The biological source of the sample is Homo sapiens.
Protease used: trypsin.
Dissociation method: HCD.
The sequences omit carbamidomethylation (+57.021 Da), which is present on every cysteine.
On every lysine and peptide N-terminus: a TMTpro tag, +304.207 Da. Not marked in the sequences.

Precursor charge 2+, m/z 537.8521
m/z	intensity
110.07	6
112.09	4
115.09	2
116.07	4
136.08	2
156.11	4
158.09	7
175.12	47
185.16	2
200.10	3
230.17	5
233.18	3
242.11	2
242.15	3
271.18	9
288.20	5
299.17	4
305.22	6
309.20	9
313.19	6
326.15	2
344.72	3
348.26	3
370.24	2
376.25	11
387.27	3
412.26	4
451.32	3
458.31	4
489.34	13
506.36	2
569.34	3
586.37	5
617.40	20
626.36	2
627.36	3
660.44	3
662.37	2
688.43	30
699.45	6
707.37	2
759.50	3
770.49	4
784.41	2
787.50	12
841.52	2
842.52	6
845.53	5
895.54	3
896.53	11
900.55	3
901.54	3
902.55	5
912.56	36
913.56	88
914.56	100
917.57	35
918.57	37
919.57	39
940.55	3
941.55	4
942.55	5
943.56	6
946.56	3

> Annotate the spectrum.
y1 +R 175.12, y2 +L 288.20, y3 +V 387.27, y4 +A 458.31, y5 +Q 586.37, y6 +I 699.45, b1 +A 376.25, b2 +I 489.34, b3 +Q 617.40, b4 +A 688.43, b5 +V 787.50, y1-NH3 158.09, y2-NH3 271.18, y3-NH3 370.24, y5-NH3 569.34, a1 348.26, a4 660.44, a5 759.50, int QAV 299.17, int IQA 313.19, int IQAV 412.26, Imm-R-NH3 112.09, whole tag 305.22

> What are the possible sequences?
1) AIQAVLR: 99%

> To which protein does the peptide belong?
Peroxisomal acyl-coenzyme A oxidase 1 (ACOX1, Q15067), residues 550 to 556.

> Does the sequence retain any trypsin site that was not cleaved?
Count: 0.